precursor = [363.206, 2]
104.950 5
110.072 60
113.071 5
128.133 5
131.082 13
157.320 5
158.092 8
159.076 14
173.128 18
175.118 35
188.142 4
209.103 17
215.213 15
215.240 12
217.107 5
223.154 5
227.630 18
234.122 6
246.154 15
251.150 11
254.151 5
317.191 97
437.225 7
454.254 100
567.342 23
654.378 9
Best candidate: ASLHAAR (99%)
Mods: none
Molecular formula: C30H52N12O9
Calculated monoisotopic mass: 724.3980 Da
Intensity explained: 85%
Backbone bonds with an ion: 6 of 6
From protein: Putative isocitrate lyase subunit B (aceAb, O07717)
Taxon: Mycobacterium tuberculosis
Neutral mass: 724.397 Da
Residues the ladder does not order: none
Fragment assignments:
ion	m/z
y1	175.118
y2	246.154
y3	317.191
y4	454.254
y4++	227.630
y5	567.342
y6	654.378
b2	159.076
y1-NH3	158.092
y4-NH3	437.225
b3-H2O	254.151
a2	131.082
internal HA	209.103
internal LH-CO	223.154
internal LH	251.150
immonium H	110.072

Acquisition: Sample source (organism): Mycobacterium tuberculosis. Cells grown statically in Middlebrook 7H9 with OADC, bead-beating lysis, SDS/DTT, 1D SDS-PAGE, in-gel trypsin digestion (fractionated or total load), C18 cleanup; nano-LC C18 with Q Exactive HF, data-dependent top-25 HCD. Sample conditions: material: cells; medium: Middlebrook 7H9 with OADC; extract: whole-cell lysate, in-gel trypsin digest. Digestion: trypsin.